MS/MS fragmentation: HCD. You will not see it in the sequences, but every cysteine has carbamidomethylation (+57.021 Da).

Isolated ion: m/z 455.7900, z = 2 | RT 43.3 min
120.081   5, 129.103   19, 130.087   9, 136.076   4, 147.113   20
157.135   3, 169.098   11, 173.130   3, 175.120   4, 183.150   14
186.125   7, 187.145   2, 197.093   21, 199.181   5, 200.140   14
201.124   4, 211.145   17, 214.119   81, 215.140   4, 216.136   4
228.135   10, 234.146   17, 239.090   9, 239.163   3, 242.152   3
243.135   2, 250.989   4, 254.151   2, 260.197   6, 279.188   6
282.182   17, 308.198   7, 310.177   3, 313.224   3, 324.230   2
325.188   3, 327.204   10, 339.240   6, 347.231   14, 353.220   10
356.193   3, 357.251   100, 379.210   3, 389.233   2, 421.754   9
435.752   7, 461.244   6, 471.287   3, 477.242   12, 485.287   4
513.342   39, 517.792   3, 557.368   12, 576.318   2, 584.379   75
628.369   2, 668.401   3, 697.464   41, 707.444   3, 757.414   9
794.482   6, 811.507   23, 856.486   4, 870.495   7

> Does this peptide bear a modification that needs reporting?
No, there is none to report.

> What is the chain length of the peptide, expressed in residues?
9 amino acid residues.

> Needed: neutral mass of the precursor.
Taking the proton mass 1.00728 off the m/z and then multiplying by 2 gives 909.565 Da.

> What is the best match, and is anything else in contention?
VNIAGVPLK, 99%

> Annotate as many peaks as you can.
y1 147.113 | y2 260.197 | y3 357.251 | y5 513.342 | y6 584.379 | y7 697.464 | y8 811.507 | b2 214.119 | b3 327.204 | y1-H2O 129.103 | y1-NH3 130.087 | y3-H2O 339.240 | y8-NH3 794.482 | b2-NH3 197.093 | b3-NH3 310.177 | a2 186.125 | int PL-CO 183.150 | int NI-CO 200.140 | int PL 211.145 | int NI 228.135 | int IAG 242.152 | int GVP 254.151 | int AGVP 325.188 | int NIAG 356.193

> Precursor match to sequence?
m/z (calc) = 455.7897; error = +0.8 ppm.

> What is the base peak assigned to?
For m/z 357.251, the assignment is y3: the last 3 residues (PLK), charge 1+.

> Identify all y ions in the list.
y1, y2, y3, y5, y6, y7 and y8.

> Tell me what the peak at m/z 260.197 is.
The ion at m/z 260.197 is y2, corresponding to the last 2 residues (LK), charge 1+.